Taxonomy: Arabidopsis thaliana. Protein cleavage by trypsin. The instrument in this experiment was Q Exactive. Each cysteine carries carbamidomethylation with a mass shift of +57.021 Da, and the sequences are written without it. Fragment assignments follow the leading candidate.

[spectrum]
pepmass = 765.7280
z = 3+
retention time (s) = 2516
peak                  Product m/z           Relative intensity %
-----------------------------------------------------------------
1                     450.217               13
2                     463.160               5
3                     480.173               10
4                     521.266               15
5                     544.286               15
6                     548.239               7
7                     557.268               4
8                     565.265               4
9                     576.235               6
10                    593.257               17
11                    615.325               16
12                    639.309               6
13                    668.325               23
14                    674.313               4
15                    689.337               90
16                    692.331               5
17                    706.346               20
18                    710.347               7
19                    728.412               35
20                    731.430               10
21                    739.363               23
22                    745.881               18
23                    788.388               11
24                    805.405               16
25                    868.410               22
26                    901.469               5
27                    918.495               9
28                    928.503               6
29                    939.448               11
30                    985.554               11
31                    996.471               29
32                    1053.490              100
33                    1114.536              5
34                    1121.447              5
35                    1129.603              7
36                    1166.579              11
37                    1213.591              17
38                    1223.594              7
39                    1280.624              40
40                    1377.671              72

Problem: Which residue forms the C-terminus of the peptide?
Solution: K, lysine.

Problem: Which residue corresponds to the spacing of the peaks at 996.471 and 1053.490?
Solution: The gap is 57.019, which matches glycine (G), residue mass 57.021.

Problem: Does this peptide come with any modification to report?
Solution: No, nothing to report.

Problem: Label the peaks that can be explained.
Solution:
y4+: 450.22
y5+: 521.27
y6+: 668.33
y7+: 739.36
y8+: 868.41
y9+: 939.45
y10+: 996.47
y11+: 1053.49
y12+: 1166.58
y13+: 1223.59
y14+: 1280.62
y15+: 1377.67
y15++: 689.34
y16++: 745.88
b4+: 480.17
b5+: 593.26
b6+: 706.35
b7+: 805.41
b8+: 918.50
b11+: 1129.60
b5-NH3+: 576.24
b7-NH3+: 788.39
b8-NH3+: 901.47
a5+: 565.27

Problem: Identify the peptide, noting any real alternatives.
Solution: NSYDLIVLPGGLGGAEAFASSEK
Conf.: very strong, 99%